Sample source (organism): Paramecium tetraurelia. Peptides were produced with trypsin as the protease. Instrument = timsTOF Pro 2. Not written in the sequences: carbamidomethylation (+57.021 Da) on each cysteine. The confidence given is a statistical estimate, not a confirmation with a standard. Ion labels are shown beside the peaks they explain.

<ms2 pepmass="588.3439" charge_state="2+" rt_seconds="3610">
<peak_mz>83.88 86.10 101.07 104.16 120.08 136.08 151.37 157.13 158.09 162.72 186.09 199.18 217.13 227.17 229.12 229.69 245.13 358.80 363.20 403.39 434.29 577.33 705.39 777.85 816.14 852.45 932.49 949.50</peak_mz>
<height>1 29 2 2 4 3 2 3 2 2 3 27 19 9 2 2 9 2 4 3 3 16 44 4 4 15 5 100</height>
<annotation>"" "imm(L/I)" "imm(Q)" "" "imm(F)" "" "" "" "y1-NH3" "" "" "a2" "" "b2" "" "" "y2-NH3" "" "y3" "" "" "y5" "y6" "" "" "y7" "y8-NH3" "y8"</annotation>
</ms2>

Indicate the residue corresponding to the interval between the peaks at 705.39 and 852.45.
The residue matching the gap of 147.06 is phenylalanine (F), residue mass 147.07.

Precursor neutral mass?
Computed: 1174.673 Da. Method: (m/z − 1.00728) × 2.

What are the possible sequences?
ILPFQTLTSR - 99%

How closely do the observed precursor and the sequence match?
By calculation the m/z is 588.3428, which means an error of +1.9 ppm.